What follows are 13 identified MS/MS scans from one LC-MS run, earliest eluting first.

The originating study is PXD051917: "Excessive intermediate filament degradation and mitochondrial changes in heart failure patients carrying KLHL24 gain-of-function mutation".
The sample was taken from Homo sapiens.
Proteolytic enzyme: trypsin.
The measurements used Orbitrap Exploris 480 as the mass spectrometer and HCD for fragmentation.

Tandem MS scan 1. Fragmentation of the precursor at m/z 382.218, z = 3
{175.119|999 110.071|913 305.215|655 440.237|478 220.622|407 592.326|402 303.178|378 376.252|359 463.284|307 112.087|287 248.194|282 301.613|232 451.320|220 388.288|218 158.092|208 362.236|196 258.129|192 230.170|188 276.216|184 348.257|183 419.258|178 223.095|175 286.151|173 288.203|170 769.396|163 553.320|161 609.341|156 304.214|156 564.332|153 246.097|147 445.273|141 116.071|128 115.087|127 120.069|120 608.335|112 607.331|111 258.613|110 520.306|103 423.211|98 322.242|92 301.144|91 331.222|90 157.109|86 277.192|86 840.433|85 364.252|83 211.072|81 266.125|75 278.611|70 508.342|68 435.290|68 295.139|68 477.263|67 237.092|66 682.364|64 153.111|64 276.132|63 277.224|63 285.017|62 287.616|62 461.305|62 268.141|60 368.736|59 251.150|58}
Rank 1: (tmtpro)-ASELHQR
Match confidence: 99%
Runners-up: nothing close
From protein: Tubulin-specific chaperone C (TBCC, Q15814)
Peak identities: {"immonium H": 110.07, "immonium R-NH3": 112.09, "y(1)-H2O": 157.11, "y(1)-NH3": 158.09, "y(1)": 175.12, "y(3)++": 220.62, "int. LH": 251.15, "int. HQ": 266.13, "y(2)-NH3": 286.15, "y(2)": 303.18, "whole tag": 305.22, "a(1)": 348.26, "b(1)": 376.25, "y(3)-NH3": 423.21, "a(2)": 435.29, "y(3)": 440.24, "b(2)-H2O": 445.27, "b(2)": 463.28, "y(4)": 553.32, "a(3)": 564.33, "b(3)": 592.33, "y(5)": 682.36, "y(6)": 769.40}

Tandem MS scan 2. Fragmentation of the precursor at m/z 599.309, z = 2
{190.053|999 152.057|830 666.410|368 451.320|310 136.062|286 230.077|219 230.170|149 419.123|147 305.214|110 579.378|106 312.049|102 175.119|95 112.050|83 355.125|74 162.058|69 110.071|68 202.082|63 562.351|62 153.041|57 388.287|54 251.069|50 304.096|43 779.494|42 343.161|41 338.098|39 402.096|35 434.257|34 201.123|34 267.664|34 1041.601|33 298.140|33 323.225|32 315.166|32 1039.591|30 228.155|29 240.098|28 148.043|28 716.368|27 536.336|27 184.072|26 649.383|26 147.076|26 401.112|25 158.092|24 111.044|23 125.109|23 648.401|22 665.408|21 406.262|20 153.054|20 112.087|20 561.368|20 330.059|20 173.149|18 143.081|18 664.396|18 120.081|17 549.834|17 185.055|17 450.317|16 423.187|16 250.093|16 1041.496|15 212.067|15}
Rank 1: (ac)-M(ox)NDISQK(tmtpro)
Match confidence: 99%
Runners-up: nothing close
From protein: Nexilin (NEXN, Q0ZGT2)
Peak identities: {"a(1)": 162.06, "b(1)": 190.05, "int. IS": 201.12, "int. ND-CO": 202.08, "int. ND": 230.08, "b(2)-CH4SO": 240.10, "b(2)": 304.10, "whole tag": 305.21, "int. NDI": 343.16, "b(3)-CH4SO": 355.13, "b(3)-H2O": 401.11, "b(3)-NH3": 402.10, "b(3)": 419.12, "y(1)": 451.32, "y(2)-H2O": 561.37, "y(2)-NH3": 562.35, "y(2)": 579.38, "y(3)-H2O": 648.40, "y(3)-NH3": 649.38, "y(3)": 666.41, "y(4)": 779.49}

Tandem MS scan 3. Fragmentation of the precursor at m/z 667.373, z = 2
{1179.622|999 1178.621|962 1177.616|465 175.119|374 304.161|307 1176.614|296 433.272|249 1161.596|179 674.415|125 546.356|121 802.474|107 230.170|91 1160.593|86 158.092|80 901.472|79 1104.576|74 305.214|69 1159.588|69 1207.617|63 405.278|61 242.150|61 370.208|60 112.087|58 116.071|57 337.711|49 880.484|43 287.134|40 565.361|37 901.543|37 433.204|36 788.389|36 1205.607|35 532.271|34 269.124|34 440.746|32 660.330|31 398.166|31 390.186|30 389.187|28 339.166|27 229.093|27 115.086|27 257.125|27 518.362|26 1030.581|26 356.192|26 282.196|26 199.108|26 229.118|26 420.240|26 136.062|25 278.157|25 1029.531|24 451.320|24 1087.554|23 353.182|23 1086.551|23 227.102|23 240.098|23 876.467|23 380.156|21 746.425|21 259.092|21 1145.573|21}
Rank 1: (tmtpro)-QLQQVEER
Match confidence: 99%
Runners-up: nothing close
From protein: [F-actin]-monooxygenase MICAL3 (MICAL3, Q7RTP6)
Peak identities: {"immonium R-NH3": 112.09, "y(1)-NH3": 158.09, "y(1)": 175.12, "y(2)-NH3": 287.13, "y(2)": 304.16, "whole tag": 305.21, "int. QQV": 356.19, "int. LQQ": 370.21, "a(1)": 405.28, "y(3)": 433.20, "b(1)": 433.27, "a(2)": 518.36, "y(4)": 532.27, "b(2)": 546.36, "y(5)": 660.33, "b(3)": 674.42, "y(6)": 788.39, "b(4)": 802.47, "y(7)": 901.47, "b(5)": 901.54, "b(6)": 1030.58}

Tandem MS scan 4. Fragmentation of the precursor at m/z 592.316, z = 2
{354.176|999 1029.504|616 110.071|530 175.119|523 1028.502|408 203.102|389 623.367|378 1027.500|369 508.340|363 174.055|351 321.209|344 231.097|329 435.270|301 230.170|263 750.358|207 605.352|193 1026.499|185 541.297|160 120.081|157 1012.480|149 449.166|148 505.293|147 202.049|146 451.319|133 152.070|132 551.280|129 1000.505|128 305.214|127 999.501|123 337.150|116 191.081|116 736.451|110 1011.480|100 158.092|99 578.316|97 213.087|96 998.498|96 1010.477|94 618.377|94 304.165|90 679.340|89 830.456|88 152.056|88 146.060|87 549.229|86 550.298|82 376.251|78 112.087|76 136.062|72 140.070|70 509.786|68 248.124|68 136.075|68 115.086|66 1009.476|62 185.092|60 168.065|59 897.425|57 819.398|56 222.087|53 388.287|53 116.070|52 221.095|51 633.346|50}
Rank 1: (tmtpro)-EAIDEFR
Match confidence: 85%
Runners-up: nothing close
From protein: Probable phospholipid-transporting ATPase IIB (ATP9B, O43861)
Peak identities: {"immonium R-NH3": 112.09, "immonium F": 120.08, "y(1)-NH3": 158.09, "y(1)": 175.12, "whole tag": 305.21, "b(2)": 505.29, "y(4)-NH3": 549.23, "b(3)": 618.38, "y(5)": 679.34}

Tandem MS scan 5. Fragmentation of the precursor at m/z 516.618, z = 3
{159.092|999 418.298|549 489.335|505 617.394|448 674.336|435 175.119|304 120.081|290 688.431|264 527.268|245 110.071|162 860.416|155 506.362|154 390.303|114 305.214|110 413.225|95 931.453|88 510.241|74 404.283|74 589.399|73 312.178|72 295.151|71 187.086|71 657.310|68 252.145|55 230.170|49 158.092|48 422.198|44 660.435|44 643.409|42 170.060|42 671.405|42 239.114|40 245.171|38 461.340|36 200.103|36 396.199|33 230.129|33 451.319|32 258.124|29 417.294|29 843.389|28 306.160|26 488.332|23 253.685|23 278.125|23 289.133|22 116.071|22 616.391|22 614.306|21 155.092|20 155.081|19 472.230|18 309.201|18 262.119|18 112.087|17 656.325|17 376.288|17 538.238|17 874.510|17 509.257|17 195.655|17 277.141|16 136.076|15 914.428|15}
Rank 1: (tmtpro)-LAQAWFNTHR
Match confidence: 99%
Runners-up: nothing close
From protein: PAT complex subunit CCDC47 (CCDC47, Q96A33)
Peak identities: {"immonium H": 110.07, "immonium R-NH3": 112.09, "immonium F": 120.08, "y(1)-NH3": 158.09, "immonium W": 159.09, "y(1)": 175.12, "int. AQ": 200.10, "int. AW-CO": 230.13, "int. TH": 239.11, "int. AW": 258.12, "int. FN": 262.12, "y(2)-NH3": 295.15, "whole tag": 305.21, "y(2)": 312.18, "a(1)": 390.30, "y(3)-NH3": 396.20, "y(3)": 413.23, "b(1)": 418.30, "y(6)-NH3++": 422.20, "a(2)": 461.34, "b(2)": 489.34, "y(4)-H2O": 509.26, "y(4)-NH3": 510.24, "y(4)": 527.27, "a(3)": 589.40, "b(3)": 617.39, "y(5)-H2O": 656.33, "y(5)-NH3": 657.31, "a(4)": 660.44, "b(4)-NH3": 671.41, "y(5)": 674.34, "b(4)": 688.43, "y(6)-NH3": 843.39, "y(6)": 860.42, "b(5)": 874.51, "y(7)-NH3": 914.43, "y(7)": 931.45}

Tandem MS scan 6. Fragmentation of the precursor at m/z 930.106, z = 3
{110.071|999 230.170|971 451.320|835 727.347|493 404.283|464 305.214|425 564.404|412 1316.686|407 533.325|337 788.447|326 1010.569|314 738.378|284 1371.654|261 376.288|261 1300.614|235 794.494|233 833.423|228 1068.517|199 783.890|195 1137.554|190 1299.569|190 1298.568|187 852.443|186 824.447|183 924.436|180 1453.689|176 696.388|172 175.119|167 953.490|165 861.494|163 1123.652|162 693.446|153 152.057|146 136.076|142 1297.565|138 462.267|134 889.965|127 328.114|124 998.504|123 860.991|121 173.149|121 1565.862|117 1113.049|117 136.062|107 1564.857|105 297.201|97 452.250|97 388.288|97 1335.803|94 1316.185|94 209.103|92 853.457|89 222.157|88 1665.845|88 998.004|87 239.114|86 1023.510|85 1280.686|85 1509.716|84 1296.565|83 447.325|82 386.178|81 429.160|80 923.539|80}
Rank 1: (tmtpro)-M(ox)IATDPDDTHAYNVADFESLSR
Match confidence: 90%
Runners-up: nothing close
From protein: Collagen alpha-1(XII) chain (COL12A1, Q99715)
Peak identities: {"immonium H": 110.07, "immonium Y": 136.08, "y(1)": 175.12, "whole tag": 305.21, "int. DPD": 328.11, "int. TDPD": 429.16, "b(1)": 452.25, "y(4)": 462.27, "y(6)": 738.38, "b(5)-CH4SO": 788.45, "a(5)": 824.45, "b(5)": 852.44, "y(8)": 924.44, "y(9)": 1023.51, "y(10)": 1137.55, "y(11)": 1300.61, "y(12)": 1371.65}

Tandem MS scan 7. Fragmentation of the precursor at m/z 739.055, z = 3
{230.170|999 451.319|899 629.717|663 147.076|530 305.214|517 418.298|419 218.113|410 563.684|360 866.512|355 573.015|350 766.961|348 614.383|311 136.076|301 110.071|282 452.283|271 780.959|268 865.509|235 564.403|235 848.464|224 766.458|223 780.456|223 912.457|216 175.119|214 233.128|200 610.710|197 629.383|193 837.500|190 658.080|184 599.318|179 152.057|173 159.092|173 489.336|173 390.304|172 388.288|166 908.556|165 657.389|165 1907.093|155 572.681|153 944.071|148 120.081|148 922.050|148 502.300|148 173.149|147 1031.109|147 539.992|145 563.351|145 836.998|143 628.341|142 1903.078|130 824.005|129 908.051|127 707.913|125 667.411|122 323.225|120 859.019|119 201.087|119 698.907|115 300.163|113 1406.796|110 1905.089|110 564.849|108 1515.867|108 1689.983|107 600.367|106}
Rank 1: (tmtpro)-FM(ox)QGQVPYGSWYK(tmtpro)
Match confidence: 90%
Runners-up: nothing close
From protein: Sulfotransferase 1E1 (SULT1E1, P49888)
Peak identities: {"immonium F": 120.08, "immonium Y": 136.08, "immonium W": 159.09, "whole tag": 305.21, "y(1)": 451.32, "b(1)": 452.28, "b(2)": 599.32, "y(2)": 614.38, "b(5)-CH4SO": 848.46, "b(5)": 912.46}

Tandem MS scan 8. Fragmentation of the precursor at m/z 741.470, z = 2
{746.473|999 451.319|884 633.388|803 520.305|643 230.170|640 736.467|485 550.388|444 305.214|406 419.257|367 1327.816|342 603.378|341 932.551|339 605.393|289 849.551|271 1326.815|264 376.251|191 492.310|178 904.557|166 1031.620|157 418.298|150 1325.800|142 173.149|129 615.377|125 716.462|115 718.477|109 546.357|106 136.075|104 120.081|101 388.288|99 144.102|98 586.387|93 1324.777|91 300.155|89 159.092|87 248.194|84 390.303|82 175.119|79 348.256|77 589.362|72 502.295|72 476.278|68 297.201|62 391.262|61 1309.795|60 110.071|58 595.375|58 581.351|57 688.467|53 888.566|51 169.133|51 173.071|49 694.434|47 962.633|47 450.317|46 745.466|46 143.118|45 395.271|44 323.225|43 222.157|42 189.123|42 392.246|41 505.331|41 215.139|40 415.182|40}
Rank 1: (tmtpro)-NTILWVK(tmtpro)
Match confidence: 99%
Runners-up: nothing close
From protein: Titin (TTN, Q8WZ42)
Peak identities: {"immonium W": 159.09, "int. TI": 215.14, "whole tag": 305.21, "a(1)": 391.26, "b(1)": 419.26, "y(1)": 451.32, "a(2)": 492.31, "b(2)-H2O": 502.30, "b(2)": 520.31, "y(2)": 550.39, "a(3)": 605.39, "b(3)-H2O": 615.38, "b(3)": 633.39, "a(4)": 718.48, "y(3)": 736.47, "b(4)": 746.47, "y(4)": 849.55, "a(5)": 904.56, "b(5)": 932.55, "y(5)": 962.63, "b(6)": 1031.62}

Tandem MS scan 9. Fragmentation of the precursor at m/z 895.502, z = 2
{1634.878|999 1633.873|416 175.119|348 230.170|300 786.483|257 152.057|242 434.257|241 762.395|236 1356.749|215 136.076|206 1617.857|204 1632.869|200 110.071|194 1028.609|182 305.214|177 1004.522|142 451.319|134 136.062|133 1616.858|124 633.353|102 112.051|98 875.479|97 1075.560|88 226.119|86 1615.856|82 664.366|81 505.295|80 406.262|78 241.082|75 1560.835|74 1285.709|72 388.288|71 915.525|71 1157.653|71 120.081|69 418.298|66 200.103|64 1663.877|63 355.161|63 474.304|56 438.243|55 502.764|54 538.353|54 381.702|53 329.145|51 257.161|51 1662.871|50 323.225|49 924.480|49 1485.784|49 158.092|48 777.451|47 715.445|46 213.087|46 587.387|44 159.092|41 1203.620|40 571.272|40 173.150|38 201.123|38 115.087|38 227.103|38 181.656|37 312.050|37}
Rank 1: (tmtpro)-EAQELEAQLSLVR
Match confidence: 99%
Runners-up: nothing close
From protein: Pleckstrin homology domain-containing family M member 2 (PLEKHM2, Q8IWE5)
Peak identities: {"y(1)-NH3": 158.09, "y(1)": 175.12, "y(2)-NH3": 257.16, "whole tag": 305.21, "int. AQE": 329.15, "a(1)": 406.26, "b(1)": 434.26, "y(4)": 474.30, "b(2)": 505.30, "y(5)": 587.39, "b(3)": 633.35, "y(6)": 715.45, "b(4)": 762.40, "y(7)": 786.48, "b(5)": 875.48, "y(8)": 915.53, "b(6)": 1004.52, "y(9)": 1028.61, "b(7)": 1075.56, "y(10)": 1157.65, "b(8)": 1203.62, "y(11)": 1285.71, "y(12)": 1356.75}

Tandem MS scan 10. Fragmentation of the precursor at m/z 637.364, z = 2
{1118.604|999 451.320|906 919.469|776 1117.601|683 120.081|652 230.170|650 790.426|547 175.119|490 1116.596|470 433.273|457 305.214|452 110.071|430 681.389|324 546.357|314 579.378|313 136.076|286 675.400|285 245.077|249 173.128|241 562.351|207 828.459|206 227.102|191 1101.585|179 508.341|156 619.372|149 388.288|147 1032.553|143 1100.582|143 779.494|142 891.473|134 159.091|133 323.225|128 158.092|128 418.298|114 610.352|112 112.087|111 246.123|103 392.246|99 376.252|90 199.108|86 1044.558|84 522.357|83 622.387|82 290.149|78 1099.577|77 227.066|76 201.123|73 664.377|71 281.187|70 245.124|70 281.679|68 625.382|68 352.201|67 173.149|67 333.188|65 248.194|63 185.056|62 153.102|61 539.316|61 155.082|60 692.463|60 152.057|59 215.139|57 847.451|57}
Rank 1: (tmtpro)-SFAAFLASR
Match confidence: 99%
Runners-up: nothing close
From protein: Major facilitator superfamily domain-containing protein 10 (MFSD10, Q14728)
Peak identities: {"immonium R-NH3": 112.09, "immonium F": 120.08, "y(1)-NH3": 158.09, "y(1)": 175.12, "y(2)-NH3": 245.12, "whole tag": 305.21, "y(3)": 333.19, "b(1)": 392.25, "b(2)": 539.32, "b(3)": 610.35, "y(6)": 664.38, "b(4)": 681.39, "b(5)": 828.46}

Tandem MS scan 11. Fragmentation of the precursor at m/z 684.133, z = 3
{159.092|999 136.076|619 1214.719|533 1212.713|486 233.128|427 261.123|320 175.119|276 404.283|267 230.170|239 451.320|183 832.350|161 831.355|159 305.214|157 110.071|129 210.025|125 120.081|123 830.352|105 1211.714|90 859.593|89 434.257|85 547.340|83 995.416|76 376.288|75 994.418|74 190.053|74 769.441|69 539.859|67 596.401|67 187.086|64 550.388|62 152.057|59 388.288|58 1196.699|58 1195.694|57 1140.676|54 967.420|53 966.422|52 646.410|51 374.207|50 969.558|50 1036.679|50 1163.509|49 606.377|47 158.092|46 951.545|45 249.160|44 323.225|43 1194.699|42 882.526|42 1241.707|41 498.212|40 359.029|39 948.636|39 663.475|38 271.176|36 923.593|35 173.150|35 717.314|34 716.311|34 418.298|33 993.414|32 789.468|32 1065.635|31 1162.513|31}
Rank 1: (tmtpro)-ELVK(tmtpro)LPVIVK(tmtpro)
Match confidence: 90%
Runners-up: nothing close
From protein: Remodeling and spacing factor 1 (RSF1, Q96T23)
Peak identities: {"whole tag": 305.21, "b(1)": 434.26, "y(1)": 451.32, "b(4)++": 539.86, "b(2)": 547.34, "y(2)": 550.39, "b(5)++": 596.40, "b(3)": 646.41, "y(3)": 663.48, "y(5)": 859.59}

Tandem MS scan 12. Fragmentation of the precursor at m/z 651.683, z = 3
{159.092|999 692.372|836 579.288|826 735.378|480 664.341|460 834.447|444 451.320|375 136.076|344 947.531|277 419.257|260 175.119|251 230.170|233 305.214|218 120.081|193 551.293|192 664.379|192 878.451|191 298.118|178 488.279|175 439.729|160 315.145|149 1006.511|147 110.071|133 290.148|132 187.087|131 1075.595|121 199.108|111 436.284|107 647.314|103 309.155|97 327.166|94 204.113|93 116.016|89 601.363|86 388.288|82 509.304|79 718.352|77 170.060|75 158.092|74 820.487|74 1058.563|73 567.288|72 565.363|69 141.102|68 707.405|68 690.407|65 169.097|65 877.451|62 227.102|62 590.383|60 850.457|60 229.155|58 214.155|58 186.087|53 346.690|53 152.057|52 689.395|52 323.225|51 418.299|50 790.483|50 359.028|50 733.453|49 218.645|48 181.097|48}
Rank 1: (tmtpro)-NC(cam)IWQLVAPTQYR
Match confidence: 99%
Runners-up: nothing close
From protein: Bone morphogenetic protein 1 (BMP1, P13497)
Peak identities: {"immonium Y": 136.08, "int. AP-CO": 141.10, "y(1)-NH3": 158.09, "immonium W": 159.09, "int. AP": 169.10, "y(1)": 175.12, "int. PT-H2O": 181.10, "int. PT": 199.11, "whole tag": 305.21, "int. PTQ-H2O": 309.16, "int. WQ": 315.15, "int. PTQ": 327.17, "b(1)": 419.26, "a(2)": 551.29, "y(4)": 567.29, "b(2)": 579.29, "y(5)-NH3": 647.31, "y(5)": 664.34, "a(3)": 664.38, "b(3)": 692.37, "y(6)-NH3": 718.35, "y(6)": 735.38, "y(7)": 834.45, "a(4)": 850.46, "b(4)": 878.45, "y(8)": 947.53, "b(5)": 1006.51, "y(9)-NH3": 1058.56, "y(9)": 1075.60}

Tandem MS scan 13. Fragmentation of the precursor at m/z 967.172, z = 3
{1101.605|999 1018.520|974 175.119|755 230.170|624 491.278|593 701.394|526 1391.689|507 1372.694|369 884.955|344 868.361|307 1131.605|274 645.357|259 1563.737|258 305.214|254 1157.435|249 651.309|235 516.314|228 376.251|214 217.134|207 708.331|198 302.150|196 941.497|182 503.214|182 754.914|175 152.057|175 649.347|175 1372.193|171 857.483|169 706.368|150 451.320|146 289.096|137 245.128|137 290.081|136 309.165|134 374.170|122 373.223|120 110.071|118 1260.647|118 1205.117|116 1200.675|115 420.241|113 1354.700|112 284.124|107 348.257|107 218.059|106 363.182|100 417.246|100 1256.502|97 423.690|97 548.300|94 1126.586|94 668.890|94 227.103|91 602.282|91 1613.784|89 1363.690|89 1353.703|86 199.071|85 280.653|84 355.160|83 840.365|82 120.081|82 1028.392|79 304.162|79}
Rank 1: (tmtpro)-ADGTGPTK(tmtpro)GDMEIPFEEVLER
Match confidence: 99%
Runners-up: nothing close
From protein: Wolframin (WFS1, O76024)
Peak identities: {"immonium F": 120.08, "y(1)": 175.12, "int. PF-CO": 217.13, "int. PF": 245.13, "y(2)": 304.16, "whole tag": 305.21, "a(1)": 348.26, "int. PFE": 374.17, "b(1)": 376.25, "y(3)": 417.25, "b(2)": 491.28, "int. PFEE": 503.21, "y(4)": 516.31, "b(3)": 548.30, "int. PFEEV": 602.28, "y(5)": 645.36, "b(4)": 649.35, "b(8)++": 668.89, "b(5)": 706.37, "b(10)++": 754.91, "b(12)++": 884.96, "b(13)++": 941.50, "y(8)": 1018.52, "y(9)": 1131.61, "y(19)++": 1205.12, "y(10)": 1260.65, "y(11)": 1391.69, "y(13)": 1563.74}